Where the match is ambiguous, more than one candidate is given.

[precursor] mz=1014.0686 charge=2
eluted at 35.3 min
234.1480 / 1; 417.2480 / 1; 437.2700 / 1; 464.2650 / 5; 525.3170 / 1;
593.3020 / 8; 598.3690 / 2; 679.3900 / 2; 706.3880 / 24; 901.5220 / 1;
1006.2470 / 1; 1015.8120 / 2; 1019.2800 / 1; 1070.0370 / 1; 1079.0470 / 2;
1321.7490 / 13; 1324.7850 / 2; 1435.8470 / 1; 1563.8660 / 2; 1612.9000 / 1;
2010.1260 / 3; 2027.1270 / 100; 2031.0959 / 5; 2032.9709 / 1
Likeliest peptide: NHLVEIPPNLPSSLVELR
How sure: 60%
Close rivals: none of these, probability 40%
Neutral mass: 2026.123 Da
Identified fragments:
234.1480 / 1 "?"; 417.2480 / 1 "y3"; 437.2700 / 1 "?"; 464.2650 / 5 "b4"; 525.3170 / 1 "?";
593.3020 / 8 "b5"; 598.3690 / 2 "?"; 679.3900 / 2 "?"; 706.3880 / 24 "b6"; 901.5220 / 1 "?";
1006.2470 / 1 "?"; 1015.8120 / 2 "?"; 1019.2800 / 1 "?"; 1070.0370 / 1 "?"; 1079.0470 / 2 "?";
1321.7490 / 13 "y12"; 1324.7850 / 2 "?"; 1435.8470 / 1 "?"; 1563.8660 / 2 "y14"; 1612.9000 / 1 "?";
2010.1260 / 3 "?"; 2027.1270 / 100 "parent"; 2031.0959 / 5 "?"; 2032.9709 / 1 "?"

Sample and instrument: The sample derives from Homo sapiens. Enzyme: trypsin. Acquisition was done on maXis.